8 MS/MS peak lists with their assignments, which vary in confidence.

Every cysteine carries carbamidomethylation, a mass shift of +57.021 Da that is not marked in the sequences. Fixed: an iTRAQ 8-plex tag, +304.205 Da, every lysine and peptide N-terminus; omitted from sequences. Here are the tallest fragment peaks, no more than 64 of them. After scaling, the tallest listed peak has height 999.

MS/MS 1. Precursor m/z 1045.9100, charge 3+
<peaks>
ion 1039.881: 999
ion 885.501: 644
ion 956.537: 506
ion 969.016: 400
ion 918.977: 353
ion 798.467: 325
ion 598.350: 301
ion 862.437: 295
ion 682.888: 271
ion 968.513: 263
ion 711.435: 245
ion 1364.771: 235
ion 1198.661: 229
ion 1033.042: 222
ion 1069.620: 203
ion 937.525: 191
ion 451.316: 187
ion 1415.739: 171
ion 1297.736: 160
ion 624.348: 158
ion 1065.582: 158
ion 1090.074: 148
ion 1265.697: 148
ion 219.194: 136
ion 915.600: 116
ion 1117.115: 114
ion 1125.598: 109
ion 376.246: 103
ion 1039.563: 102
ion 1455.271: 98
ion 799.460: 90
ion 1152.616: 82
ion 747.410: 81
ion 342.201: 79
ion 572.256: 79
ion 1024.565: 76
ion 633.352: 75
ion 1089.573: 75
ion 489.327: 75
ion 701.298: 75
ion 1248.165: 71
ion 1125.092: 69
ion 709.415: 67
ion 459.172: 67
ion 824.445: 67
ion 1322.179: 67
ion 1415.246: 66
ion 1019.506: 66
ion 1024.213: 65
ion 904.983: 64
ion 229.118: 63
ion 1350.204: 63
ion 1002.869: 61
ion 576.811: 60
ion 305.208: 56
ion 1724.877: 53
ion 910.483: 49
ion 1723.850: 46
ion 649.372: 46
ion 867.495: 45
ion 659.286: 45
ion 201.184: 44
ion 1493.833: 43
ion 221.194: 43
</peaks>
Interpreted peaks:
y1	451.316
y2	598.350
y3	711.435
y4	798.467
y5	885.501
y6	956.537
y7	1069.620
y8	1198.661
y9	1297.736
y9²⁺	649.372
b1	376.246
b2	489.327
b4	709.415
b5	824.445
b6	937.525
b8	1065.582
b9	1152.616
b10	1265.697
b11	1364.771
b14	1723.850
y5-H2O	867.495
y18-H2O²⁺	1090.074
precursor-NH3³⁺	1039.563
int DI	229.118
int LVE	342.201
int VEDD	459.172
Suggested sequence: ALGYDIGASLVEDDIVELASSLM[Oxidation]K selected as M+2
Confidence: 99%
Competing matches: none found

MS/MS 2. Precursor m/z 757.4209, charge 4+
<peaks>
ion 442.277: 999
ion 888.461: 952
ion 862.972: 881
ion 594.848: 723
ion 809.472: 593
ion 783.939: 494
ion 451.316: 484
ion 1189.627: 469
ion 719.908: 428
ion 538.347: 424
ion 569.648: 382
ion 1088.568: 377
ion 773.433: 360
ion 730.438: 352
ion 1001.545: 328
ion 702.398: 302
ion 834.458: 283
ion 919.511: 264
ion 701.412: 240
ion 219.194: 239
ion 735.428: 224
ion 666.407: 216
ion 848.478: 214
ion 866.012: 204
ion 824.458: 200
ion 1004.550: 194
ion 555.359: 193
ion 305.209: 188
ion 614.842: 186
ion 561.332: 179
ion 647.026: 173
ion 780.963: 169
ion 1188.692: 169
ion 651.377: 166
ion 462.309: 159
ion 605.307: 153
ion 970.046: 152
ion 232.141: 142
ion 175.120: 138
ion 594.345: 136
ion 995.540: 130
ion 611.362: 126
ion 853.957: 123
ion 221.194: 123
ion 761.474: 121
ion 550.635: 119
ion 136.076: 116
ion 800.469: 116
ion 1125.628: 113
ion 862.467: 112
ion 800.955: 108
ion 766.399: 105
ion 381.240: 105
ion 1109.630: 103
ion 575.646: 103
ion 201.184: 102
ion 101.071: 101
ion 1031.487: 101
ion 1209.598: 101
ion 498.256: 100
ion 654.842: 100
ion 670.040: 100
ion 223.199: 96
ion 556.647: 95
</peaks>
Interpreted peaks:
y1	175.120
y2	232.141
y4	442.277
y5	555.359
y6	702.398
y7	773.433
y8	888.461
y9	1001.545
y10	1088.568
y11	1189.627
b3²⁺	462.309
b7²⁺	719.908
b8²⁺	783.939
b9²⁺	834.458
b10²⁺	862.972
b11²⁺	919.511
b12²⁺	970.046
y8-CH4SO	824.458
y11-CH4SO	1125.628
b10-H2O²⁺	853.957
b13-H2O²⁺	1004.550
imm Q	101.071
Suggested sequence: KSVCEP[Oxidation]LQTGITSIDAM[Oxidation]IPIGR
Confidence: 55%
Competing matches: none found

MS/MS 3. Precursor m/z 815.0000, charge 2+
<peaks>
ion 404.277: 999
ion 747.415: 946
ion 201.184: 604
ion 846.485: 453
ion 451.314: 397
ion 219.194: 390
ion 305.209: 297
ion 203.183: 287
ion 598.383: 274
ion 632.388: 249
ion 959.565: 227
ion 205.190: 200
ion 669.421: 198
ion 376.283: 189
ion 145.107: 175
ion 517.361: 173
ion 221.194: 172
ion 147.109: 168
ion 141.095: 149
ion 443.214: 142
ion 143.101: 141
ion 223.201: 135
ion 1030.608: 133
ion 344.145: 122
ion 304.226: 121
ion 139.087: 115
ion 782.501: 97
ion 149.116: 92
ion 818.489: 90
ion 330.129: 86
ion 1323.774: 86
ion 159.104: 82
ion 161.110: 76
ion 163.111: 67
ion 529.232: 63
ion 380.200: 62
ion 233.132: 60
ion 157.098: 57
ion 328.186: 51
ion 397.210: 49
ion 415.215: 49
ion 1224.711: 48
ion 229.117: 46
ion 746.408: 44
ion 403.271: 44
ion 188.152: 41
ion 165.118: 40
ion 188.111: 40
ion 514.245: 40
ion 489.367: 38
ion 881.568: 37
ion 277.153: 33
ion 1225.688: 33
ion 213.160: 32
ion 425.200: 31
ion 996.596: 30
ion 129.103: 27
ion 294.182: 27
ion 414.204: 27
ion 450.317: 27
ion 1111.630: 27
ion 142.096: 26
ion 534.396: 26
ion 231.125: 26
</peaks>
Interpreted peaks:
y1	451.314
y2	598.383
y3	669.421
y4	782.501
y5	881.568
y6	996.596
y7	1111.630
y8	1224.711
b1	404.277
b2	517.361
b3	632.388
b4	747.415
b5	846.485
b6	959.565
b7	1030.608
a1	376.283
a2	489.367
a5	818.489
int VL	213.160
int LD	229.117
int DVL	328.186
int DDV	330.129
int LDD	344.145
int LDDV	443.214
cleaved tag	305.209
Suggested sequence: VLDDVLAFK selected as M+1
Confidence: 99%
Competing matches: none found

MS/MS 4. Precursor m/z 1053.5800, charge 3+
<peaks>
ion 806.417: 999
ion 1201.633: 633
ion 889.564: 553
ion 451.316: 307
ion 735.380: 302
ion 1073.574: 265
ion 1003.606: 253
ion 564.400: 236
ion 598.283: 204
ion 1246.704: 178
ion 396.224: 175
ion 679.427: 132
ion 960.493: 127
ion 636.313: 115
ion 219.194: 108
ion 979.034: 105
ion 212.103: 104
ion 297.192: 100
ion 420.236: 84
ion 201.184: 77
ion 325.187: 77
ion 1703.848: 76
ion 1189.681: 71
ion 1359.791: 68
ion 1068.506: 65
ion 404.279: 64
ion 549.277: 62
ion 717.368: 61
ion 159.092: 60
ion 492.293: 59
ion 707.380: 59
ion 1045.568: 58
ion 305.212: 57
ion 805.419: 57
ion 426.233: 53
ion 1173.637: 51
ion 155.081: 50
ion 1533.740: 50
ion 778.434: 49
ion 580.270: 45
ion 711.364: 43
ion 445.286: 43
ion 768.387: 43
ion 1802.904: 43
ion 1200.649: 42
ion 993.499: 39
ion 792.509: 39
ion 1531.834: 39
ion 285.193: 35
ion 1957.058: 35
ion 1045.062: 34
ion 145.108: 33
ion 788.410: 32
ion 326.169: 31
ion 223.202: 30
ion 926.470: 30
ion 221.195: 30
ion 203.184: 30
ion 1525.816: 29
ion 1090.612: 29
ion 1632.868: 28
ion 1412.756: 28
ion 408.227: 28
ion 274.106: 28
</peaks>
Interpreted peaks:
y1	451.316
y2	564.400
y3	679.427
y4	792.509
y5	889.564
y5²⁺	445.286
y6	1003.606
y7	1189.681
y8	1246.704
y9	1359.791
y11	1531.834
y12	1632.868
y16	1957.058
y16²⁺	979.034
b1	420.236
b2	549.277
b3	636.313
b4	735.380
b5	806.417
b7	960.493
b8	1073.574
b9	1201.633
b13	1525.816
y18-H2O²⁺	1090.612
b4-H2O	717.368
b5-H2O	788.410
a4	707.380
a9	1173.637
int PG	155.081
int NP	212.103
int NPL	325.187
int PLD	326.169
int PGLQ	396.224
int PGGLT	426.233
imm W	159.092
cleaved tag	305.212
Suggested sequence: DESVAPGLQPGGLTGDLGWNPLDIK selected as M+1
Confidence: 99%
Competing matches: none found

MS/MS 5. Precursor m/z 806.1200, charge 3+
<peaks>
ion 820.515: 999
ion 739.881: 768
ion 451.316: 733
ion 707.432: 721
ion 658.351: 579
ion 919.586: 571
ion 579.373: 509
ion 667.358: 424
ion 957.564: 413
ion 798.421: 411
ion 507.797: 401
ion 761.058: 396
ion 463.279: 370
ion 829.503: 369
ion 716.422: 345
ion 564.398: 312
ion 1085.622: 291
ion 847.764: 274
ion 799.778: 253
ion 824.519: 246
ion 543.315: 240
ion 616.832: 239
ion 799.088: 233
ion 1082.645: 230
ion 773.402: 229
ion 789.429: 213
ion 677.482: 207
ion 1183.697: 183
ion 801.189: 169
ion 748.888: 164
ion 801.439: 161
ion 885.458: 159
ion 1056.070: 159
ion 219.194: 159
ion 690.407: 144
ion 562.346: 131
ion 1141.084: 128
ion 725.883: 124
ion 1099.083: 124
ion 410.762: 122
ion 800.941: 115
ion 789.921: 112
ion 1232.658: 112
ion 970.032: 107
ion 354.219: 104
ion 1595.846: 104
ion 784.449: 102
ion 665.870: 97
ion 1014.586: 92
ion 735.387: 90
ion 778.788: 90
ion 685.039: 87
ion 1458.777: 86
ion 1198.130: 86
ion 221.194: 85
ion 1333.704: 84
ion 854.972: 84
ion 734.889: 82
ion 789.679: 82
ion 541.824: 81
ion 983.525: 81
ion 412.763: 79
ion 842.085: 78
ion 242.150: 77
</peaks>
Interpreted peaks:
y1	451.316
y2	579.373
y3	707.432
y3²⁺	354.219
y4	820.515
y4²⁺	410.762
y5	919.586
y6	1082.645
y6²⁺	541.824
y7	1183.697
y8²⁺	665.870
y10	1458.777
b2	463.279
b5	716.422
b6	829.503
b7	957.564
b8	1014.586
b9	1085.622
b10	1232.658
b11	1333.704
b13	1595.846
y2-NH3	562.346
y3-NH3	690.407
precursor-CH4SO³⁺	784.449
precursor-H2O³⁺	799.778
int LQ	242.150
Suggested sequence: GTPGVLQGAM[Oxidation]TYVIQQK selected as M+1
Confidence: 99%
Competing matches: none found

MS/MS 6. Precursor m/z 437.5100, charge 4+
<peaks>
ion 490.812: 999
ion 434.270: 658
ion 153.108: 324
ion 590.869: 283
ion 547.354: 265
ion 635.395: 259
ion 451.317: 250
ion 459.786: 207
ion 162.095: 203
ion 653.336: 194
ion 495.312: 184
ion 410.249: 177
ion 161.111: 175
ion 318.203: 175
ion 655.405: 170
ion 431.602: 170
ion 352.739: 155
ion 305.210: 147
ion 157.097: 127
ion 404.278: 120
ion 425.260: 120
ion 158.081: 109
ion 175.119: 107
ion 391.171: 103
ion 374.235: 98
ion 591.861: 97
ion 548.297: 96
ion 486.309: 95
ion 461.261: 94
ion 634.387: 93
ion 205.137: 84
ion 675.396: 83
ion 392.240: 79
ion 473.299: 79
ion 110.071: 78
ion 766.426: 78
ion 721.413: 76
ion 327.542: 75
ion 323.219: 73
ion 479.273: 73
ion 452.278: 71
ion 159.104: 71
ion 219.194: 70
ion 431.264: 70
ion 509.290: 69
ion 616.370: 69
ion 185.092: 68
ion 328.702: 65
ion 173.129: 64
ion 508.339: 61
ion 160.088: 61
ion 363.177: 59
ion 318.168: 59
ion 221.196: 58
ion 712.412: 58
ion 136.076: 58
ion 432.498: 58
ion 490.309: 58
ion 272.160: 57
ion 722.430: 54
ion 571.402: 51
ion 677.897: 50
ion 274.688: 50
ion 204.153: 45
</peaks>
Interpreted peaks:
y1	175.119
y3²⁺	352.739
y4²⁺	434.270
y5²⁺	490.812
y5³⁺	327.542
y6²⁺	547.354
y7²⁺	590.869
y8²⁺	634.387
y9²⁺	677.897
y9³⁺	452.278
b1	392.240
b2	479.273
b4	653.336
b5	766.426
b2-H2O	461.261
b3-H2O	548.297
imm Y	136.076
cleaved tag	305.210
Suggested sequence: SSSSLLYKPR selected as M+1
Confidence: 99%
Competing matches: none found

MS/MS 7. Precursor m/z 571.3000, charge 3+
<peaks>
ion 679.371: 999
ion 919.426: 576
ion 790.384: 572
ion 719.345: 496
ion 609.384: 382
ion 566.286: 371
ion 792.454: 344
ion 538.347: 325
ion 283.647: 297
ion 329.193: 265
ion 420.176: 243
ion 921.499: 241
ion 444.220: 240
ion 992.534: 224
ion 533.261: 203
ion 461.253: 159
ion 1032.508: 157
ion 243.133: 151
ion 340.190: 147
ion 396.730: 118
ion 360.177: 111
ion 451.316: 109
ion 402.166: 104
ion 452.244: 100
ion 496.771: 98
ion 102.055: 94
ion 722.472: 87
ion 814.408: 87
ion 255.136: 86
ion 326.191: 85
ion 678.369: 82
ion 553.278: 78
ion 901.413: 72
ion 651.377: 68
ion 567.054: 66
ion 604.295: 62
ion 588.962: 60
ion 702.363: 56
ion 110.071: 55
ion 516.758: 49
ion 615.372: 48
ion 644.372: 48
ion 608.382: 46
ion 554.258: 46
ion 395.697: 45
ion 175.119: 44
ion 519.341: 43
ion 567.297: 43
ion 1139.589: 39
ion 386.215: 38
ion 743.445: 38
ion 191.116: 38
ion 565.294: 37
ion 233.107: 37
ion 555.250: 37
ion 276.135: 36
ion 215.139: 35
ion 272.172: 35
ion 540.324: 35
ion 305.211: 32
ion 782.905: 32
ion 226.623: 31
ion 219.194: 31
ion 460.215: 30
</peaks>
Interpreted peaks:
y1	175.119
y2	272.172
y3	329.193
y4	444.220
y6	719.345
y6²⁺	360.177
y7	790.384
y7²⁺	395.697
y8	919.426
y8²⁺	460.215
y9	1032.508
y9²⁺	516.758
b1	452.244
b3	566.286
b4	679.371
b5	792.454
b6	921.499
b7	992.534
b8	1139.589
y5-H2O	554.258
y5-NH3	555.250
y8-H2O	901.413
b4-CH4SO	615.372
a4	651.377
precursor-NH3³⁺	565.294
int LE-CO	215.139
int LE	243.133
int FQ	276.135
imm E	102.055
cleaved tag	305.211
Suggested sequence: M[Oxidation]GGLLEAFQDGPR selected as M+1
Confidence: 99%
Competing matches: none found

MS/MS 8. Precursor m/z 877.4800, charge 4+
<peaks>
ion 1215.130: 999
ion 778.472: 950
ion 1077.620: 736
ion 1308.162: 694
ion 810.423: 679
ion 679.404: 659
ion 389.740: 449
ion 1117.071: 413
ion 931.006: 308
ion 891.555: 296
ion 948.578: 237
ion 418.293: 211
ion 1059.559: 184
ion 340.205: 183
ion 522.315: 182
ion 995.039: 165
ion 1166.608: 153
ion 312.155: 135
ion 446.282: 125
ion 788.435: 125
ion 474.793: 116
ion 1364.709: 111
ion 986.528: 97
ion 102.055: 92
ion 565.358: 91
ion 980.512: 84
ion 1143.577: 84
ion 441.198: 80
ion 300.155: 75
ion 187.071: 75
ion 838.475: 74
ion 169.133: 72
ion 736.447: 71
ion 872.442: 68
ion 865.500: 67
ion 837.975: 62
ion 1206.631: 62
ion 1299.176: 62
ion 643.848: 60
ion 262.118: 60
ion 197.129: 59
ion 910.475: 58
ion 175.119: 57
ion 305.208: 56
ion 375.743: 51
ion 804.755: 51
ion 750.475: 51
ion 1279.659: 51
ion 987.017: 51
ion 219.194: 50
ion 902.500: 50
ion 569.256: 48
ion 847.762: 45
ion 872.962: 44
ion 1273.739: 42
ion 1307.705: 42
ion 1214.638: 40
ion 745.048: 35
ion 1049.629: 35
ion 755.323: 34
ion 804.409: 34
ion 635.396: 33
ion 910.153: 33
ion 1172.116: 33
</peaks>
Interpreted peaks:
y1	175.119
y4	522.315
y5	635.396
y6	736.447
y7	865.500
y8	980.512
y9	1143.577
y10²⁺	788.435
y11²⁺	837.975
y12²⁺	902.500
y13²⁺	931.006
y14²⁺	995.039
y15²⁺	1059.559
y16²⁺	1117.071
y16³⁺	745.048
y17²⁺	1166.608
y18²⁺	1215.130
y18³⁺	810.423
y19²⁺	1279.659
y20²⁺	1308.162
y20³⁺	872.442
y21²⁺	1364.709
b1	418.293
b2	565.358
b3	679.404
b4	778.472
b5	891.555
b6	948.578
b7	1077.620
b9	1273.739
y14-NH3²⁺	986.528
y18-NH3²⁺	1206.631
y20-H2O²⁺	1299.176
a4	750.475
a7	1049.629
precursor-NH3⁴⁺	872.962
int PV-CO	169.133
int GE	187.071
int PV	197.129
int FN	262.118
int IGE	300.155
int PVD	312.155
int EPVD	441.198
int PVDEQ	569.256
imm E	102.055
y11²⁺ iso1	838.475
Suggested sequence: IFNVIGEPVDEQGEVKYDETLPIHR selected as M+1
Confidence: 99%
Competing matches: none found

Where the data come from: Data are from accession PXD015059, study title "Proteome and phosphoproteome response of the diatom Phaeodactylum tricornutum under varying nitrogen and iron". The specimen is from Phaeodactylum tricornutum. Protease for the digest: trypsin. MS instrument: LTQ Orbitrap Velos.